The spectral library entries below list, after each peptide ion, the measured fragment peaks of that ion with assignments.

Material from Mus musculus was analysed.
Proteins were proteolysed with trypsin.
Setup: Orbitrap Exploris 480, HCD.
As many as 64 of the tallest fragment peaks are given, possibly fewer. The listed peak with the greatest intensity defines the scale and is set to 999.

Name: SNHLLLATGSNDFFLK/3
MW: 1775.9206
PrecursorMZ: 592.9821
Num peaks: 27
159.0916 378
169.0978 567
171.1501 465
185.1645 469
190.9176 325
260.1981 626 y2
339.1422 553 b3
355.0702 562
377.1461 364 NDF internal
407.2703 323 y3
436.2393 388
436.7408 883
452.2313 591 b4
565.3133 999 b5
669.3609 392 y5
678.4005 487 b6
694.3373 392
808.4702 437
825.4117 421
870.4343 651 y7
871.4599 491
872.4653 543
927.4662 591 y8
970.1941 353
1028.5029 355 y9
1083.9097 349
1814.7151 323
Reliability: very strong, 99%

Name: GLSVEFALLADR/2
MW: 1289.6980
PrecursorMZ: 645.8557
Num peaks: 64
136.0761 417
143.1177 511 a2
147.1130 127
159.1132 240
167.0927 153
171.1129 260 b2
175.1195 371 y1
178.0618 168
185.1282 118
187.1082 148
195.0879 999
201.1245 148
215.1391 201
219.1504 172
240.1352 256 b3-18
247.1428 105
251.1516 107
252.1098 98
258.1459 151 b3
269.1622 230
300.1580 221 LAD internal
301.1288 119
311.2073 110
318.1823 146
358.1505 510
361.1833 120 y3
362.1719 180
367.1360 118
399.2271 204
431.2622 96
440.2694 128
447.2256 116 VEFA internal
451.1815 304
454.2039 142
474.2675 285 y4
480.2242 117
482.2028 252
498.2123 98
501.2713 107
516.2293 124
537.3149 599
544.2166 103
544.3210 142
546.3004 145
548.3557 188
587.3538 299 y5
610.2312 289
617.2666 434
627.2491 499
643.3843 119
658.3847 461 y6
659.3782 142
707.4235 142
805.4521 737 y7
845.9909 186
846.4742 177
916.4804 130 y8-18
934.5001 922 y8
996.5520 103
1013.4772 138
1014.5203 113
1033.5558 176 y9
1095.5541 95
1120.5984 316 y10
Reliability: very strong, 99%